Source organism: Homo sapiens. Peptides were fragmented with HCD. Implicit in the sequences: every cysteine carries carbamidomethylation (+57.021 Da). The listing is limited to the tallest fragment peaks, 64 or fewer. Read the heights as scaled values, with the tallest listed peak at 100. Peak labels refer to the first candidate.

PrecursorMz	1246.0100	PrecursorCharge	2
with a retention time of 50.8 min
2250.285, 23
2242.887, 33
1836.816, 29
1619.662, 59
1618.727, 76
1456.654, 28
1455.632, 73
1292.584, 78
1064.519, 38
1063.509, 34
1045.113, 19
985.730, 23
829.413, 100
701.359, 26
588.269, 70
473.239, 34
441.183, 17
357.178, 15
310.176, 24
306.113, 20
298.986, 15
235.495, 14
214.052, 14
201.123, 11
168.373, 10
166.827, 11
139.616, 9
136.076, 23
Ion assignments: 136.076 = Y immonium, 306.113 = b3, 310.176 = y2, 357.178 = internal-GALD, 473.239 = y3, 588.269 = y4, 701.359 = y5, 829.413 = y7, 1063.509 = y9, 1064.519 = y9 M+1, 1292.584 = y11, 1455.632 = y12, 1618.727 = y13
Candidates, best first:
1. TM[+15.9949]GYGESMYYNDAYGALDYYK (fairly confident)
2. TMGYGESM[+15.9949]YYNDAYGALDYYK (doubtful)
Modifications: oxidation on M2
Chemical formula: C112H151N23O38S2
Theoretical neutral mass: 2490.0032 Da
Precursor error: +0.9 ppm
From protein: RNA-binding protein 4B (RBM4B, Q9BQ04)
Protein positions: 202-222
Residues whose order the peaks leave open: T1-G3, Y4-M8, N11-D12, A13-Y14, G15-A16, Y20-K21